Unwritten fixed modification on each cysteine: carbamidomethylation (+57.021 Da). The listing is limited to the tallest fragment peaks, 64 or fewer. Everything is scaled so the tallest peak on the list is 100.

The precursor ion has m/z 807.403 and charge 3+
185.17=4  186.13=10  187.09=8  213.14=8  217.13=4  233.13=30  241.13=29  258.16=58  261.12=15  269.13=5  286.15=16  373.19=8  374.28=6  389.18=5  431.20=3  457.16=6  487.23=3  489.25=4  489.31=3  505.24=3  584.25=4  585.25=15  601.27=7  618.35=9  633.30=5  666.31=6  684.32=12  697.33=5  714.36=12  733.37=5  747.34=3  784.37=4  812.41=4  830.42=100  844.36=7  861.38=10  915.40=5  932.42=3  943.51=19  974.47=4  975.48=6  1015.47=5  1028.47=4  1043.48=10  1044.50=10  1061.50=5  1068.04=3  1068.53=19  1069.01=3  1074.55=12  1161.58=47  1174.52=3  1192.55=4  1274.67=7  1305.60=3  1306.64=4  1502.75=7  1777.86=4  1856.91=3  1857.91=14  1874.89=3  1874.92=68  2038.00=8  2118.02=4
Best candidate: WVPYPFQNNISMLPDEDKVK (99%)
Chemical formula: C112H166N26O32S; Calculated mass: 2419.1882 Da; Explained intensity: 71%; Backbone bonds with an ion: 14 of 19; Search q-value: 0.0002; Protein: Amine oxidase domain-containing protein (SMACR_02507, A0A8S8ZV60); Location: 99-118; Neutral mass: 2419.187 Da; Peptide ends: one end was not made by the enzyme; Order not shown by the fragments: W1-V2, F6-Q7, K18-K20
Marked peaks:
- 233.13: internal PY-CO
- 258.16: a2
- 261.12: internal PY
- 286.15: b2
- 373.19: internal PFQ
- 374.28: y3
- 457.16: internal PDED
- 487.23: internal PFQN
- 489.31: y4
- 505.24: internal PYPF
- 585.25: internal PDEDK
- 601.27: internal PFQNN
- 618.35: y5
- 633.30: internal PYPFQ
- 684.32: internal PDEDKV
- 714.36: internal PFQNNI
- 733.37: y6
- 812.41: y7-H2O
- 830.42: y7
- 943.51: y8
- 1015.47: b8-NH3
- 1074.55: y9
- 1161.58: y10
- 1274.67: y11
- 1502.75: y13
- 1777.86: y15
- 1856.91: y16-H2O
- 1857.91: y16-NH3
- 1874.92: y16
- 2038.00: y17
- 2118.02: y18-NH3

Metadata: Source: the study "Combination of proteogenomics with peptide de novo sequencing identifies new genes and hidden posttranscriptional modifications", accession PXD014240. The sample derives from Sordaria macrospora. Conditions of this sample: strain: R19027 (wild type); genotype: wild type; genome: PRJNA391581; material: mycelium; time: 7 days; medium: BMM liquid medium; method: trypsin digestion, pH 8. The peptides result from digestion with trypsin.